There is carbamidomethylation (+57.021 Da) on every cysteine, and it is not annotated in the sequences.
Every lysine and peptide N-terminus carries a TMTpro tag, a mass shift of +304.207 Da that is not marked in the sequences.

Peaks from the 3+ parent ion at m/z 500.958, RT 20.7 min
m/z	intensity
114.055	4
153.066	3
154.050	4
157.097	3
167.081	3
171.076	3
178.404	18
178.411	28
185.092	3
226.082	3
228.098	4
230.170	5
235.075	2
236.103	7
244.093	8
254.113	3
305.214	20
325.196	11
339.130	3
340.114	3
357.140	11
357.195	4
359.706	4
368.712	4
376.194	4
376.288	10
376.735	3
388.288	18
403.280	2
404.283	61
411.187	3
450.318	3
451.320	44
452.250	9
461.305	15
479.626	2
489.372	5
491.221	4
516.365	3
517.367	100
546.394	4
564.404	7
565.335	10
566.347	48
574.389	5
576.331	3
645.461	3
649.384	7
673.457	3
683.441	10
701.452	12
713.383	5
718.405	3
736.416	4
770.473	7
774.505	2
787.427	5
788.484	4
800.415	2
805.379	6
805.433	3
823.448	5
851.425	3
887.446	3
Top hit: VLPSSM[Oxidation]DK
ID confidence: very strong
Also possible: n/a
Modifications: oxidation on M6
Formula: C53[13C]14H115N11[15N]4O20S
Calculated mass: 1499.8515 Da
Intensity explained: 62%
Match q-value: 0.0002
Fragment assignments:
157.097 internal PS-CO
167.081 internal PS-H2O
185.092 internal PS
235.075 internal SM[Oxidation]
305.214 tag ion
325.196 y3-CH4SO²⁺
357.195 y3²⁺
376.288 a1
404.283 b1
451.320 y1
479.626 parent-CH4SO³⁺
489.372 a2
517.367 b2
566.347 y2
649.384 y3-CH4SO
673.457 a4
683.441 b4-H2O
701.452 b4
713.383 y3
736.416 y4-CH4SO
770.473 b5-H2O
788.484 b5
800.415 y4
823.448 y5-CH4SO
887.446 y5

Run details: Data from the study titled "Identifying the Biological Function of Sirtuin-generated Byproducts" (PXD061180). Species of origin: Homo sapiens. HCT116 NP-40 lysates treated 30 min with 1 mM metabolite or water, heated 48-58 °C, soluble fraction pooled, SP3 trypsin/LysC digestion, TMTpro labelling, basic RP fractionation (12 fractions), nanoLC-MS/MS on Orbitrap Fusion Lumos, HCD MS2. Sample details: strain: HCT116; material: cell lysate; extract: soluble fraction after 48-58 °C heat gradient; multiplexed treatments: water control, O-acetyl-ADP-ribose, ADP-ribose, nicotinamide, NAD, AMP (1 mM each). The protein sample was treated with trypsin for digestion. The mass spectrometer used was Orbitrap Fusion Lumos, with HCD as the fragmentation method.